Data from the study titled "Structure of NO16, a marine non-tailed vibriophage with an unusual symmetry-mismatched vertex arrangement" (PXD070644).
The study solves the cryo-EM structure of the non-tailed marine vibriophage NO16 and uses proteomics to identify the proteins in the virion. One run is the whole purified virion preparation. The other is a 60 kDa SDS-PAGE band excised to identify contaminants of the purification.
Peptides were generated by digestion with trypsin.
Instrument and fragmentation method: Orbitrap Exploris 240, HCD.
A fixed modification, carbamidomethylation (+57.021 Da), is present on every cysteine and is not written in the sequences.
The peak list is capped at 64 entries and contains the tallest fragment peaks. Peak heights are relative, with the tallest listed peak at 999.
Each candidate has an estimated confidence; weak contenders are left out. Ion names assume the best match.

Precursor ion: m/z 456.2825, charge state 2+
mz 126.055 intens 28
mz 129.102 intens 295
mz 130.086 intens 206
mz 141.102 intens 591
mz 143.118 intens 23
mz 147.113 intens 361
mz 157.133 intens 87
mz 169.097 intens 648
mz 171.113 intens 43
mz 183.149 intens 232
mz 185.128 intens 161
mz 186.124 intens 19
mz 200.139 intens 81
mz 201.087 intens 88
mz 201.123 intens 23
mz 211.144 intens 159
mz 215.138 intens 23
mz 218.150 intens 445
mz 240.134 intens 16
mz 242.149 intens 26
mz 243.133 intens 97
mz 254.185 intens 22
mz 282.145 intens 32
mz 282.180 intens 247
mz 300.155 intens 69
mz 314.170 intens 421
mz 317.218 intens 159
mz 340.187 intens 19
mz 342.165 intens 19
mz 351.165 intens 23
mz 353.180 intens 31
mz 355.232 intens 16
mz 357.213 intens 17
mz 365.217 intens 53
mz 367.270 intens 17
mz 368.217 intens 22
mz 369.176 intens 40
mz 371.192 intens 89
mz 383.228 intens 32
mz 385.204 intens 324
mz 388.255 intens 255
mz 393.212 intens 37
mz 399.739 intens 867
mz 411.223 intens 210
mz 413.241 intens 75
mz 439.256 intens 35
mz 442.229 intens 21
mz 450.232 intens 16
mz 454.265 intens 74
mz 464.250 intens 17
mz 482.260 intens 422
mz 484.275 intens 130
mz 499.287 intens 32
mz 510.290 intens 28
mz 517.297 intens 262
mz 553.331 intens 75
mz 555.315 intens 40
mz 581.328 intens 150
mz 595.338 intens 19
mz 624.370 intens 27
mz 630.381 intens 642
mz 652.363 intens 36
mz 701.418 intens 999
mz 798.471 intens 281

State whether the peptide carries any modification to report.
Modifications to report: none.

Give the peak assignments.
y7 at 701.418, y8^2 at 399.739, int. PA at 169.097, y6 at 630.381, int. PA-CO at 141.102, y2 at 218.150, int. PALEA at 482.260, int. ALE at 314.170, y1 at 147.113, int. ALEA at 385.204, y1-H2O at 129.102, y8 at 798.471, y5 at 517.297, y4 at 388.255, b3 at 282.180, a2 at 183.149, int. PALE at 411.223, y1-NH3 at 130.086, int. AL at 185.128, b2 at 211.144, y3 at 317.218, int. PALEAV at 581.328, int. LE at 243.133, int. EAVA at 371.192, int. EA at 201.087, int. AL-CO at 157.133, y2-H2O at 200.139, int. LEAV at 413.241, int. EAV at 300.155, int. AV at 171.113, y5-H2O at 499.287, int. EAV-H2O at 282.145, int. AVA at 242.149, int. LE-CO at 215.138, int. AV-CO at 143.118, y2-NH3 at 201.123, a3 at 254.185

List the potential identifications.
{"LPALEAVAK": 0.99}

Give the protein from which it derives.
Chaperonin GroEL (groL, A0ABD4KMS5, Vibrio anguillarum), residues 234 to 242; it is shared, with other genes numbering 3.

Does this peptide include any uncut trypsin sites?
There are none.

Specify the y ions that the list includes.
y1, y2, y3, y4, y5, y6, y7 and y8.